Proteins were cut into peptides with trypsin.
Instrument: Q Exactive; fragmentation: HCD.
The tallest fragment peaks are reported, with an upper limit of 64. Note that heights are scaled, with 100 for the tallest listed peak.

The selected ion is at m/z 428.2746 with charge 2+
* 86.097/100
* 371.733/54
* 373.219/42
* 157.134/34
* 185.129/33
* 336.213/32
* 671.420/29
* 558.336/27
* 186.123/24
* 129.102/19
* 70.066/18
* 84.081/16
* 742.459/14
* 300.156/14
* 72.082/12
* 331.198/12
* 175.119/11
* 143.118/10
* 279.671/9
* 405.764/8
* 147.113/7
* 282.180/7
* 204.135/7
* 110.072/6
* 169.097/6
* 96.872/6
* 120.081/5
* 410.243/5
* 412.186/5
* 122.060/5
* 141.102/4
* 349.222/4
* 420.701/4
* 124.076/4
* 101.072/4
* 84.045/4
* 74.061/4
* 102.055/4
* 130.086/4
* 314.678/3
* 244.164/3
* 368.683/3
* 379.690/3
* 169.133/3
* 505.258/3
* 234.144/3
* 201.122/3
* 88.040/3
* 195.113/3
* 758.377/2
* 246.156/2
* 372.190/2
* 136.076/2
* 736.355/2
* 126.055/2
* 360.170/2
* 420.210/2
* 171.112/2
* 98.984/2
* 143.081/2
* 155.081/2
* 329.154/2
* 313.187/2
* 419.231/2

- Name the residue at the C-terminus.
  It is arginine (R).

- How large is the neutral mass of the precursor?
  854.535 Da = 2 × (m/z − 1.00728).

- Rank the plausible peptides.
  IAIK[+57.0215]PTR
Confidence in the match: 90%
Alternatives: n/a

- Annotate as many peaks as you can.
  70.066 P immonium | 74.061 T immonium | 86.097 L/I immonium | 157.134 a2 | 175.119 y1 | 185.129 b2 | 279.671 y4^2 | 282.180 b5-17^2 | 336.213 y5^2 | 371.733 y6^2 | 373.219 y3 | 558.336 y4 | 671.420 y5 | 742.459 y6

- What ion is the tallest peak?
  m/z 86.097: L/I immonium, the immonium ion of leucine or isoleucine.

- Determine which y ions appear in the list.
  y1, y3, y4, y5 and y6.

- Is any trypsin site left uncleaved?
  None present.